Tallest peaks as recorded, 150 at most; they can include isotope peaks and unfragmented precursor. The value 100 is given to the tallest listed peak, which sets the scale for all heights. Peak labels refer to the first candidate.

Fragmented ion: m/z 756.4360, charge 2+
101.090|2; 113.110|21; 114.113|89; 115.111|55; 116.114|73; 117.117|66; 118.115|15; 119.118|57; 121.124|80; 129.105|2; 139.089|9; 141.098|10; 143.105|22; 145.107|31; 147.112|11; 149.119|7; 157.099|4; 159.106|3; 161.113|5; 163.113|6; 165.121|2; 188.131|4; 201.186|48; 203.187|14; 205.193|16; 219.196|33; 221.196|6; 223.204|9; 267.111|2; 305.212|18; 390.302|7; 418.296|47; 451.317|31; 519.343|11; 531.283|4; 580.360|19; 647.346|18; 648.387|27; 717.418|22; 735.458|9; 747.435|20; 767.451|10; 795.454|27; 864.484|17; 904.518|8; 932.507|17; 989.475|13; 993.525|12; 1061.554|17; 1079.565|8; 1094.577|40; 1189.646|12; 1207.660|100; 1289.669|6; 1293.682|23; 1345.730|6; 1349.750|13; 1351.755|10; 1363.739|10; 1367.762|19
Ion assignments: 451.317: y1, 580.360: y2, 717.418: y3, 864.484: y4, 993.525: y5, 1094.577: y6, 418.296: b1, 519.343: b2, 648.387: b3, 795.454: b4, 932.507: b5, 1061.554: b6, 531.283: b6^2, 390.302: a1, 904.518: a5, 747.435: precursor-H2O^2, 305.212: whole tag, 113.110: tag reporter, 114.113: tag reporter, 115.111: tag reporter, 116.114: tag reporter, 117.117: tag reporter, 118.115: tag reporter, 119.118: tag reporter
Putative peptide: [+304.2054]-LTEFHEK[+304.2054]
Reliability: confident
Monoisotopic mass: 1510.8605 Da; Error: -2.0 ppm; Intensity explained: 55%; Bonds covered: 6 of 6; Measured neutral mass: 1510.857 Da; Residues whose order the peaks leave open: none

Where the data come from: Species listed for the study: Lupinus albus and Lupinus mutabilis. The sample: material: embryonic axes; time: 96 h in vitro culture; medium: Heller medium. Enzyme: trypsin. The mass spectrometer was Q Exactive.